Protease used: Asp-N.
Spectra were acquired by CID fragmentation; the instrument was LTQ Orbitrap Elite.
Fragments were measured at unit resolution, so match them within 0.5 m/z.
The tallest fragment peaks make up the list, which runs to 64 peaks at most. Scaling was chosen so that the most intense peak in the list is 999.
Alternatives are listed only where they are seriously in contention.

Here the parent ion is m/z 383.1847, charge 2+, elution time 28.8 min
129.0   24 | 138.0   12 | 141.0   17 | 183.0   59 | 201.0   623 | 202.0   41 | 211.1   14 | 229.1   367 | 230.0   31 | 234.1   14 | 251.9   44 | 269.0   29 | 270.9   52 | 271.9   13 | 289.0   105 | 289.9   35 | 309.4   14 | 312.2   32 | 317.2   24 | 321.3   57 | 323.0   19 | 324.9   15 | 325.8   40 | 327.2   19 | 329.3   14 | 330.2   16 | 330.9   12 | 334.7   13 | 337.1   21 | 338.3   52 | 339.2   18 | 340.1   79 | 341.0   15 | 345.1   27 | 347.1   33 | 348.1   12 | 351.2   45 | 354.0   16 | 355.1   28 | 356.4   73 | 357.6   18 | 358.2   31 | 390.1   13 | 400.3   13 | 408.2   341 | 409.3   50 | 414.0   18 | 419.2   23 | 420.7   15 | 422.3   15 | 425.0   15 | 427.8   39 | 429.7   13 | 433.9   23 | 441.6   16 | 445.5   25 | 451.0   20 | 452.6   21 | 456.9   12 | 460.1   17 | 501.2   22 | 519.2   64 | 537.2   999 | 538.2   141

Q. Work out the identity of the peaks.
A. 321.3 is y3; 408.2 is y4; 537.2 is y5; 229.1 is b2; 358.2 is b3; 519.2 is y5-H2O; 340.1 is b3-H2O; 201.0 is a2; 409.3 is y4 M+1; 538.2 is y5 M+1

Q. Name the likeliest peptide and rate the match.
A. DLESSSK
Confidence: confident, 99%

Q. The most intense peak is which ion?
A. The m/z 537.2 peak is y5, meaning the last 5 residues (ESSSK), charge 1+.